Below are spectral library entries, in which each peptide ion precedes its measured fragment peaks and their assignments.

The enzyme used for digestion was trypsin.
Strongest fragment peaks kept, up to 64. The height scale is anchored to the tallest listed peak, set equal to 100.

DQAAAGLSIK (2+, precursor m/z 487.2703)
844.4560,49
841.4633,9 (y9-NH3)
788.3953,14
747.3983,40
731.3764,8
730.4547,81 (y8)
676.3617,24
659.4111,53 (y7)
642.3795,15 (y7-NH3)
633.3213,18
616.3080,9
596.3166,14
588.3740,41 (y6)
583.2817,10
563.2606,15
534.2646,13
517.3370,26 (y5)
470.3001,39
453.2489,10
432.2463,33
347.2261,22 (y3)
342.1737,15
315.1299,18 (b3)
311.1722,8
298.1025,8 (b3-NH3)
285.2003,20
281.1498,25
276.1562,8
266.1495,11
260.1704,17
258.1451,12 (GLS internal)
253.1446,14
251.1410,8
246.1746,44
244.1043,89
240.1276,8
229.1155,8
227.0743,25
223.1530,8
219.1344,58
215.1360,20
209.0892,15
203.1039,25
201.1202,21
199.1153,16
197.1259,8
187.0910,19
185.1181,17
183.1304,15
181.0757,9
175.1165,37
173.1083,13
171.1018,16
169.1096,15
159.0841,19
157.1047,16
147.1121,79 (y1)
136.0761,42
133.0606,76
130.0782,37
129.0970,100
120.0798,44
115.0723,16
104.0563,20
Confidence: high

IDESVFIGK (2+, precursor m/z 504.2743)
894.4574,100 (y8)
876.4437,11 (y8-H2O)
797.4490,6
797.4433,3
779.3958,59
761.4122,9 (y7-H2O)
749.3934,14
731.3782,3
673.3219,3 (b6-H2O)
666.2815,12
664.3442,8
650.3882,29 (y6)
620.3550,10
578.2450,14
563.3542,11 (y5)
560.2343,6
558.2919,4
551.2551,13
507.2657,8
480.2186,4
464.2848,38 (y4)
445.2077,7
437.2122,5
435.2242,4
431.1779,17 (DESV internal)
427.1790,2 (b4-H2O)
413.1664,21
393.2206,4
390.1888,9
358.1620,3 (b3)
334.1767,9 (SVF internal)
332.1105,9 (DES internal)
318.6763,4
317.2186,31 (y3)
314.1001,10 (DES-H2O internal)
293.2175,13
263.1389,4
261.1605,4 (FI internal)
252.1230,4
249.0980,3
245.0810,10
243.0828,3
233.1410,10
229.1184,37 (b2)
219.1344,3
217.0830,6 (ES internal)
204.1356,40 (y2)
201.1233,39 (a2)
197.1276,3
187.1077,7 (y2-NH3)
183.1185,20
175.1191,5
167.0813,8
159.1038,4
157.1333,4
149.0446,6
136.0754,6
132.0991,17
130.0666,5
129.1013,18 (y1-H2O)
120.0805,18 (imm(F))
115.0859,2
110.0710,7
102.0547,10 (imm(E))
Confidence: high

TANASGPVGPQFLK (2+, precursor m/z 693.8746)
1367.6937,6
1320.6979,19
1303.6725,4
1214.6566,10 (y12)
1160.6028,10
1141.5552,5
1100.6117,17 (y11)
1075.5228,4
1029.5728,51 (y10)
992.4874,8
989.5441,11
942.5419,46 (y9)
885.5207,34 (y8)
863.4382,4
796.4328,4
788.4652,4 (y7)
689.3994,33 (y6)
680.3363,3 (b8-H2O)
675.3436,10
665.3602,20
648.3375,7
632.3774,15 (y5)
622.3546,6
594.2888,59
580.2727,7
576.2818,5
566.2943,30
549.2673,6
479.2595,4 (PVGPQ internal)
465.2457,4
457.2307,7
420.2253,4
407.2675,5 (y3)
366.1786,13
358.1725,7 (b4)
328.1881,12
313.1610,3
287.1356,15 (b3)
281.1556,4
267.1092,15
260.1968,4 (y2)
249.0979,4
242.1679,10
237.1297,4
229.1181,9
225.0994,9
221.1076,3
215.1177,3
209.1405,4
203.0974,4
201.1179,8
186.0896,12
174.1593,40
171.1104,9
169.0997,5
159.0875,4
156.1358,11
147.1106,19 (y1)
145.0961,17 (a2)
136.0754,8
129.1019,100 (y1-H2O)
120.0806,11 (imm(F))
110.0711,40
103.1229,10
Confidence: high